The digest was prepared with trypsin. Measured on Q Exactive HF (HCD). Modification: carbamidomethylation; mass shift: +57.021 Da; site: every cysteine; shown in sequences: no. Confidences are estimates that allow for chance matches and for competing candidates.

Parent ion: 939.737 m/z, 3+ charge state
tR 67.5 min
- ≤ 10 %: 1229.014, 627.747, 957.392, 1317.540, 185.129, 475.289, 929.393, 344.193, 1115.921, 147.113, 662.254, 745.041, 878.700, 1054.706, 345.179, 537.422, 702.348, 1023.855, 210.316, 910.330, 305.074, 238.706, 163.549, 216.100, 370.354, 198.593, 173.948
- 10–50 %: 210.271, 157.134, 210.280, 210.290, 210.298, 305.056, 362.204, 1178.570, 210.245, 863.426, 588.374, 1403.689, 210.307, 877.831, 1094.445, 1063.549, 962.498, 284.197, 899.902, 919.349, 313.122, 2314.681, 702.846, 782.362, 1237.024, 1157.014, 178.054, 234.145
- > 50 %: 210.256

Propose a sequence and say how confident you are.
* AICCSDHLHCCPQDTVCDLIQSK | 0.99

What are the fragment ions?
* 147.113 = y1
* 157.134 = a2
* 185.129 = b2
* 234.145 = y2
* 344.193 = y3-H2O
* 345.179 = y3-NH3
* 362.204 = y3
* 475.289 = y4
* 588.374 = y5
* 627.747 = b10^2+
* 702.348 = y12^2+
* 702.846 = y12^2+ iso1
* 782.362 = y13^2+
* 863.426 = y7
* 877.831 = b14^2+
* 919.349 = b15-H2O^2+
* 929.393 = a8
* 957.392 = b8
* 962.498 = y8
* 1063.549 = y9
* 1094.445 = b9
* 1157.014 = y19^2+
* 1178.570 = y10
* 1237.024 = y20^2+
* 1403.689 = y12